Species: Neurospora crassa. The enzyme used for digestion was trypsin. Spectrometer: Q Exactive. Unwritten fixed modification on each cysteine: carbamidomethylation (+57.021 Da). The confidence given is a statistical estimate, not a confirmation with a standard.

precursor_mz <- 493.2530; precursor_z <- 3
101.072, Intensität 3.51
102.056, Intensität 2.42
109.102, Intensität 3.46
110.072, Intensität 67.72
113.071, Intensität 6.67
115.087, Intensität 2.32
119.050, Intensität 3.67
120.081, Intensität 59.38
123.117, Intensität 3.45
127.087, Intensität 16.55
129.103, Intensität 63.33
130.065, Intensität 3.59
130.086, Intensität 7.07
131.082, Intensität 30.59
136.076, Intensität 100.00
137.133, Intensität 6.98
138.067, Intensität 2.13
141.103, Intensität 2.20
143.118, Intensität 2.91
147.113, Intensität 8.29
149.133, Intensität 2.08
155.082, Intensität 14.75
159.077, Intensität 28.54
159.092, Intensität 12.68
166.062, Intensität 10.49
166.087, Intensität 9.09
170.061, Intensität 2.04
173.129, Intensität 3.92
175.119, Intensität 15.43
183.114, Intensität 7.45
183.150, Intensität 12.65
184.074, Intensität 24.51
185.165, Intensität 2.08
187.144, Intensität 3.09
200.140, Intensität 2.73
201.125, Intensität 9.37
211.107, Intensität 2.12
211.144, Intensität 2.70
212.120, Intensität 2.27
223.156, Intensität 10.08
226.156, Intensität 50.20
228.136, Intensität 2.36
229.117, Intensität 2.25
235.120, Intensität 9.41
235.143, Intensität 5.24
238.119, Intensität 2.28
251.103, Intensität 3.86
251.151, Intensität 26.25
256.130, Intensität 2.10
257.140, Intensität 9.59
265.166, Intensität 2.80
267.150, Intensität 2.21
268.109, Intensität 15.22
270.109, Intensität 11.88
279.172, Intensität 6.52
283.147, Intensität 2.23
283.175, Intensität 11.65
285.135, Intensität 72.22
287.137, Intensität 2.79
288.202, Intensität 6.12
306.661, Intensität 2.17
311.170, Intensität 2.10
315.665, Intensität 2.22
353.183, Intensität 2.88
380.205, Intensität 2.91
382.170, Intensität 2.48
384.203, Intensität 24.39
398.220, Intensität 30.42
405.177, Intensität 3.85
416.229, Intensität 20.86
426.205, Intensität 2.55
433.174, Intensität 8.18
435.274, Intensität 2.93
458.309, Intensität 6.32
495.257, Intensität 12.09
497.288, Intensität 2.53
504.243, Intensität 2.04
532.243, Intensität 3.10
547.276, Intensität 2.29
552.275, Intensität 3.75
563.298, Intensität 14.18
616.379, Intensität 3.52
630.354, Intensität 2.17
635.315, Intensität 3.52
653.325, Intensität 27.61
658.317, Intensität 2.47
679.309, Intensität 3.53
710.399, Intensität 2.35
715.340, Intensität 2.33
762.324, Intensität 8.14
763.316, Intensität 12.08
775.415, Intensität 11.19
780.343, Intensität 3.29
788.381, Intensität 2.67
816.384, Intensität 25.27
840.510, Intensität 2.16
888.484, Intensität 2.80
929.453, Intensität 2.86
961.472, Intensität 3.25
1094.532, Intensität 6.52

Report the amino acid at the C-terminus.
F (phenylalanine).

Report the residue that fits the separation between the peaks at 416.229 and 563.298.
Gap 147.069: phenylalanine (F), residue mass 147.068.

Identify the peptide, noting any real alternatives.
TGPKPGDYVFHLF (confidence 99%)

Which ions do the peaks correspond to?
110.072 H immonium; 120.081 F immonium; 131.082 a2; 136.076 Y immonium; 159.077 b2; 166.087 y1; 228.136 a3; 238.119 b3-18; 256.130 b3; 270.109 int PGD; 279.172 y2; 283.175 int GPK; 384.203 int VFH; 398.220 y3-18; 416.229 y3; 433.174 int PGDY; 495.257 int PKPGD; 497.288 int VFHL; 532.243 int PGDYV; 563.298 y4; 635.315 b7-18; 653.325 b7; 658.317 int PKPGDY; 679.309 int PGDYVF; 816.384 b8; 1094.532 y9

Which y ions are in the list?
y1, y2, y3, y4 and y9.

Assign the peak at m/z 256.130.
What appears at m/z 256.130 is b3, namely the first 3 residues (TGP), charge 1+.